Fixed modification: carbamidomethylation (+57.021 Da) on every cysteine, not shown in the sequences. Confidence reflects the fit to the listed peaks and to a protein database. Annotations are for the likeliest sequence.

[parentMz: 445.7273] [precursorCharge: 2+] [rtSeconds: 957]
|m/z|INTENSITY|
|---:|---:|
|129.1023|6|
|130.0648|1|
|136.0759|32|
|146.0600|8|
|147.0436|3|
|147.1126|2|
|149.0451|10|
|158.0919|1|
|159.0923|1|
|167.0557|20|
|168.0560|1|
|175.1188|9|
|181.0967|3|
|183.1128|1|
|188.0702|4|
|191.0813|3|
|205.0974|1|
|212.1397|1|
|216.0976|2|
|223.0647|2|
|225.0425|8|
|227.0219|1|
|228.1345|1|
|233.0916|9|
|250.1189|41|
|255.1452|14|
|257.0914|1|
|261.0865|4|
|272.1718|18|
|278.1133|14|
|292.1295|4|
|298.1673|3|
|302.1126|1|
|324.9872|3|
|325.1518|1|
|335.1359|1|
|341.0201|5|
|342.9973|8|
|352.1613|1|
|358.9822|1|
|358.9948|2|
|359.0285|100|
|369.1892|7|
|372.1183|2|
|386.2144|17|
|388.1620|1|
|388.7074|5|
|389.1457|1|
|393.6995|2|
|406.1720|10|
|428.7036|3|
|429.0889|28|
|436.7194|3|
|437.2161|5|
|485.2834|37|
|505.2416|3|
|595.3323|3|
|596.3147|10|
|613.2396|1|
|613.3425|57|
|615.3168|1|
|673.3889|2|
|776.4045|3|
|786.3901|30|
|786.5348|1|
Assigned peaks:
y1 +R	175.1188
y2 +P	272.1718
y3 +N	386.2144
y4 +V	485.2834
y5 +Q	613.3425
y6 +Y	776.4045
y6^2	388.7074
b2 +NY	278.1133
b3 +Q	406.1720
b4 +V	505.2416
y1-NH3	158.0919
y2-NH3	255.1452
y3-NH3	369.1892
y5-NH3	596.3147
b2-NH3	261.0865
b3-H2O	388.1620
b3-NH3	389.1457
a2	250.1189
parent-H2O^2	436.7194
parent-NH3^2	437.2161
int. QV	228.1345
int. YQ	292.1295
Y immonium	136.0759
Potential peptides:
1. NYQVNPR (confidence 0.99)
Chemical formula: C38H59N13O12 | Monoisotopic mass: 889.4406 Da | Bonds covered: 6 of 6 | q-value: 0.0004 | Organism: Dictyostelium discoideum | Order not shown by the fragments: none

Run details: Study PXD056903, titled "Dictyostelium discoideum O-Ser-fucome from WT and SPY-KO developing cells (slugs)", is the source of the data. The sample was sourced from Dictyostelium discoideum. Conditions of this sample: strain: AX3; genotype: wild type; treatment: immunoprecipitation with anti-O-Ser-fucose antibody; extract: anti-FOS immunoprecipitate. Proteins were proteolysed with trypsin. Spectra were recorded on Q Exactive Plus using HCD fragmentation.